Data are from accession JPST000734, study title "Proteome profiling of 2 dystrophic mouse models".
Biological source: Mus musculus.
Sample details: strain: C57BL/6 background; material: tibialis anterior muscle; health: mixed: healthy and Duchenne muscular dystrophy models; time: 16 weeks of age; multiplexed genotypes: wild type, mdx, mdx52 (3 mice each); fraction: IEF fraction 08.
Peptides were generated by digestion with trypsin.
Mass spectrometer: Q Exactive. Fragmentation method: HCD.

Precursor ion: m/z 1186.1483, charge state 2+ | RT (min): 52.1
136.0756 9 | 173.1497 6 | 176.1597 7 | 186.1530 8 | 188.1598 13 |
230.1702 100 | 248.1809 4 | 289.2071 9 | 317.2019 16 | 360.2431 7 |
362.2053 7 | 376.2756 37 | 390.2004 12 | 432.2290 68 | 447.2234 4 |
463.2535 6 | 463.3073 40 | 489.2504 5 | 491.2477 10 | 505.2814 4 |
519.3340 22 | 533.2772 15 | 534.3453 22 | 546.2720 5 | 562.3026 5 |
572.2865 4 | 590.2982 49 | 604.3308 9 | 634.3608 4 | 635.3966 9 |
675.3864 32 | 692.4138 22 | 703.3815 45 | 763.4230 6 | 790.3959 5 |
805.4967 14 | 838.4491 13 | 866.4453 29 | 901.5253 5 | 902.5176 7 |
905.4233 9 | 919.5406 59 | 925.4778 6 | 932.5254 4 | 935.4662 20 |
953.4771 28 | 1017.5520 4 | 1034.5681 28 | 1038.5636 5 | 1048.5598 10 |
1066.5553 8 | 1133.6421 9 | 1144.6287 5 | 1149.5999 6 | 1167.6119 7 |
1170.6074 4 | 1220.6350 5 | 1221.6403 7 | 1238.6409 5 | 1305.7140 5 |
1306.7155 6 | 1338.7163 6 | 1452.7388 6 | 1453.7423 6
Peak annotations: y(1) +K(+229.16) = 376.2756, y(2) +S = 463.3073, y(3) +A = 534.3453, y(4) +T = 635.3966, y(5) +G = 692.4138, y(6) +L = 805.4967, y(7) +N = 919.5406, y(8) +N(+0.98) = 1034.5681, y(9) +V = 1133.6421, y(11) +TA = 1305.7140, b(1) +(+229.16)-S = 317.2019, b(2) +D = 432.2290, b(3) +T = 533.2772, b(4) +G = 590.2982, b(5) +L = 703.3815, b(6) +Y = 866.4453, b(7) +S = 953.4771, b(8) +I = 1066.5553, b(9) +T = 1167.6119, b(10) +A = 1238.6409, b(12) +VN(+0.98) = 1452.7388, y(5)-17 = 675.3864, y(7)-18 = 901.5253, y(7)-17 = 902.5176, b(4)-18 = 572.2865, b(7)-18 = 935.4662, b(8)-18 = 1048.5598, b(9)-18 = 1149.5999, b(10)-18 = 1220.6350, a(1) = 289.2071, a(3) = 505.2814, a(4) = 562.3026, a(6) = 838.4491, a(7) = 925.4778, a(8) = 1038.5636, imm. Y = 136.0756, cleaved tag = 230.1702, b(10)-18 isotope = 1221.6403, y(11) isotope = 1306.7155, b(12) isotope = 1453.7423
Possible peptides:
* (+229.16)-SDTGLYSITAVN(+0.98)NLGTASK(+229.16), 90%
Modified residues: a TMT 6/10/11-plex tag on the N-terminus, deamidation on N12 and a TMT 6/10/11-plex tag on K19 | Theoretical neutral mass: 2370.2684 Da | Error: +5.7 ppm | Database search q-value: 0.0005 | Measured neutral mass: 2370.282 Da | Residues whose order the peaks leave open: none